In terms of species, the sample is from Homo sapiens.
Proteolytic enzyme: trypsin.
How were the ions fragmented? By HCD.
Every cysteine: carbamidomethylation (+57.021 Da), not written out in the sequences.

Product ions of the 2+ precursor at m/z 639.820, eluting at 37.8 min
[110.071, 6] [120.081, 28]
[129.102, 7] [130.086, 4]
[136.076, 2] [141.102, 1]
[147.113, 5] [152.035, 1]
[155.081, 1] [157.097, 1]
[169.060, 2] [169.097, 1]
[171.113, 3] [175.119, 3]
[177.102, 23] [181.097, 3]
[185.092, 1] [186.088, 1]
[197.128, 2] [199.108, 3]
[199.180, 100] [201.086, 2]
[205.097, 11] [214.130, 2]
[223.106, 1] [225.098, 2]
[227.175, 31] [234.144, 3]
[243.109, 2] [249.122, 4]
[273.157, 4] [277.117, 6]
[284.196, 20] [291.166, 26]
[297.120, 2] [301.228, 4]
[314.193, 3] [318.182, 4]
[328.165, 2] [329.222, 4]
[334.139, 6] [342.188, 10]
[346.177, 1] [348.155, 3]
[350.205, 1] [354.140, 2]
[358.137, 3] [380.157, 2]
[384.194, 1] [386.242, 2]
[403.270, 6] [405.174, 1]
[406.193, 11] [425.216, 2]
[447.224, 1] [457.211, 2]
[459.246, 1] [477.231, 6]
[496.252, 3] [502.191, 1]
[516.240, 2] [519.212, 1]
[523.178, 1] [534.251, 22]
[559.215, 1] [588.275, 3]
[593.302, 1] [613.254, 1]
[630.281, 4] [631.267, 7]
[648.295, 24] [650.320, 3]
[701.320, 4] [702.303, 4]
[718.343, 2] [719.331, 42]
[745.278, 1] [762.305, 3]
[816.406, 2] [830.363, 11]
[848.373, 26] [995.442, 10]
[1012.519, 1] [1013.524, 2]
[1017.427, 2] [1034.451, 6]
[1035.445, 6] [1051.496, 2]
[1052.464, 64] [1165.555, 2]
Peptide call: LLGFEANGAN[+0.9840]GSK
P(correct): 0.99
Molecular formula: C55H87N15O20
Monoisotopic mass: 1277.6252 Da
Intensity explained: 83%
Cleavages seen: 12 of 12
Species: Homo sapiens
Residues whose order the peaks leave open: none
Matched peaks: 199.180 = a2, 1052.464 = y11, 719.331 = y8, 227.175 = b2, 120.081 = immonium F, 848.373 = y9, 291.166 = y3, 648.295 = y7, 177.102 = int. GF-CO, 534.251 = y6, 284.196 = b3, 406.193 = y4, 205.097 = int. GF, 830.363 = y9-H2O, 995.442 = y10, 129.102 = y1-H2O, 631.267 = y7-NH3, 1035.445 = y11-NH3, 334.139 = int. GFE, 277.117 = int. FE, 1034.451 = y11-H2O, 477.231 = y5, 147.113 = y1, 702.303 = y8-NH3, 273.157 = y3-H2O, 701.320 = y8-H2O, 318.182 = int. LGF, 630.281 = y7-H2O, 249.122 = int. FE-CO, 130.086 = y1-NH3, 234.144 = y2, 171.113 = int. LG, 358.137 = int. NGAN[+0.9840], 348.155 = int. FEA, 1165.555 = y12, 516.240 = y6-H2O, 201.086 = int. EA, 243.109 = int. ANG, 447.224 = int. LGFE, 186.088 = int. AN, 405.174 = int. GFEA